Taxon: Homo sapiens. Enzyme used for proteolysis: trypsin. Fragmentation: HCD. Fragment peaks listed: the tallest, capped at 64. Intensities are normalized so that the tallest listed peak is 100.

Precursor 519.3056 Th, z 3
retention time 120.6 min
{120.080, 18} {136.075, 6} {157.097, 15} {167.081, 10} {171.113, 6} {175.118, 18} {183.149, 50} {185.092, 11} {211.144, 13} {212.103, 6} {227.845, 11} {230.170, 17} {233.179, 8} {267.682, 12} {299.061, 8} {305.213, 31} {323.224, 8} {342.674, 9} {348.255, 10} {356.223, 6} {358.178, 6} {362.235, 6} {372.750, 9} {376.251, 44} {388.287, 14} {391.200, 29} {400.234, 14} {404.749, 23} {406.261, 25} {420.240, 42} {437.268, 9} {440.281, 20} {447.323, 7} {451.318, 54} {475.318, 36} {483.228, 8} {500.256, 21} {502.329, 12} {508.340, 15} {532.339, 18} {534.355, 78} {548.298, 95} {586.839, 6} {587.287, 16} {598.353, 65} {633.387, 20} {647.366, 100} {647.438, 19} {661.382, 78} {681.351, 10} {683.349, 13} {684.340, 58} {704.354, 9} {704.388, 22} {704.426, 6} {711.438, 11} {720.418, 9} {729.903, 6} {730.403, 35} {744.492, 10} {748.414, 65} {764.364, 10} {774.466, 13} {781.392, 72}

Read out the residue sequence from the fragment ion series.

Precursor (3+) at m/z 519.3056: neutral mass 1554.895 Da.

y ladder as read from the C-terminus, with water plus a proton (19.018) as the base:
y1 451.318: +432.300 = K(+304.21)
y2 598.353: +147.035 = M(+15.99)
y3 711.438: +113.085 = L/I
Whole peptide (MH+) minus the last y ion: 844.46 = an open gap

With a proton (1.007) as the starting point, the b ladder from the N-terminus reads:
b1 376.251: +375.244 = A with the terminal +304.21
b2 475.318: +99.067 = V
b3 532.339: +57.021 = G
b4 647.366: +115.027 = D
b5 748.414: +101.048 = T

b 748.414 plus y 711.438 differs from the neutral mass plus two protons by 97.06 = P

With a calculated mass of 1554.894 Da, [TMTpro]-AVGDTPIM[Oxidation]K[TMTpro] is the matched peptide. The masses do not tell L from I, so that choice is not read from the ladders.

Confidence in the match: firm, 99%
Assigned peaks: [(647.366, "b4+"), (534.355, "y2-CH4SO+"), (748.414, "b5+"), (598.353, "y2+"), (451.318, "y1+"), (376.251, "b1+"), (475.318, "b2+"), (730.403, "b5-H2O+"), (305.213, "cleaved tag"), (404.749, "y4++"), (647.438, "y3-CH4SO+"), (532.339, "b3+"), (711.438, "y3+"), (348.255, "a1+"), (744.492, "y4-CH4SO+"), (720.418, "a5+"), (372.750, "y4-CH4SO++"), (447.323, "a2+"), (356.223, "y3++"), (358.178, "int. PIM[Oxidation]")]
Another precursor seems to contribute: [TMTpro]-DQLLPPSPNNR, 3+, precursor 518.96. Ions: y1+ 175.118, y4+ 500.256, b2+ 548.298, y5+ 587.287, b3+ 661.382, y6+ 684.340, b4+ 774.466, y7+ 781.392